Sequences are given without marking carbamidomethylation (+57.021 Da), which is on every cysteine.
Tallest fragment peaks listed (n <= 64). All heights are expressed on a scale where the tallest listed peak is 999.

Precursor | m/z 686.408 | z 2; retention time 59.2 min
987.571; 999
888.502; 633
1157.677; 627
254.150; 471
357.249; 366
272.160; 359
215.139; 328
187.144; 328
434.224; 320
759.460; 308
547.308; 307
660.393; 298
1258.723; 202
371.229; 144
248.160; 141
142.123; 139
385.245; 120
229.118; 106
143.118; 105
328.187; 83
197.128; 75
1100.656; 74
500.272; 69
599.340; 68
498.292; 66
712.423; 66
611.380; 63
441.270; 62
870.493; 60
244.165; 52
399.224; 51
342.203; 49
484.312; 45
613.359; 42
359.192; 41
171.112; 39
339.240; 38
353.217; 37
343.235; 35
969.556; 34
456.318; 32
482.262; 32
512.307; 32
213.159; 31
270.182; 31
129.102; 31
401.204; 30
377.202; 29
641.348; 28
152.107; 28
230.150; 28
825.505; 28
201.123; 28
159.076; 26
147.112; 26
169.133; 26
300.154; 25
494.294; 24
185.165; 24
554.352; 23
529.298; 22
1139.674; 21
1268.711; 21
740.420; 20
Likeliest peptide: ITGIVEVILGETK (prob. 99%)
Calculated monoisotopic mass: 1370.8021 Da | Explained intensity: 91% | Cleavages seen: 12 of 12 | Protein: Tribbles homolog 1 (TRIB1, Q96RU8) | Protein positions: 143-155 | Species: Homo sapiens
Peak annotations:
m/z 147.112: y1 +K
m/z 248.160: y2 +T
m/z 377.202: y3 +E
m/z 434.224: y4 +G
m/z 547.308: y5 +L
m/z 660.393: y6 +I
m/z 759.460: y7 +V
m/z 888.502: y8 +E
m/z 987.571: y9 +V
m/z 494.294: y9^2
m/z 1100.656: y10 +I
m/z 1157.677: y11 +G
m/z 1258.723: y12 +T
m/z 215.139: b2 +IT
m/z 272.160: b3 +G
m/z 385.245: b4 +I
m/z 484.312: b5 +V
m/z 613.359: b6 +E
m/z 712.423: b7 +V
m/z 825.505: b8 +I
m/z 129.102: y1-H2O
m/z 230.150: y2-H2O
m/z 359.192: y3-H2O
m/z 529.298: y5-H2O
m/z 371.229: y7-H2O^2
m/z 870.493: y8-H2O
m/z 969.556: y9-H2O
m/z 1139.674: y11-H2O
m/z 197.128: b2-H2O
m/z 254.150: b3-H2O
m/z 187.144: a2
m/z 244.165: a3
m/z 357.249: a4
m/z 456.318: a5
m/z 143.118: int(GI-CO)
m/z 159.076: int(TG)
m/z 171.112: int(GI)
m/z 185.165: int(IV-CO)
m/z 201.123: int(VE-CO)
m/z 213.159: int(IV)
m/z 229.118: int(VE)
m/z 270.182: int(GIV)
m/z 300.154: int(LGE)
m/z 328.187: int(VEV)
m/z 342.203: int(IVE)
m/z 399.224: int(GIVE)
m/z 401.204: int(LGET)
m/z 441.270: int(IVEV)

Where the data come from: Source species: Homo sapiens. The experiment used HCD for fragmentation.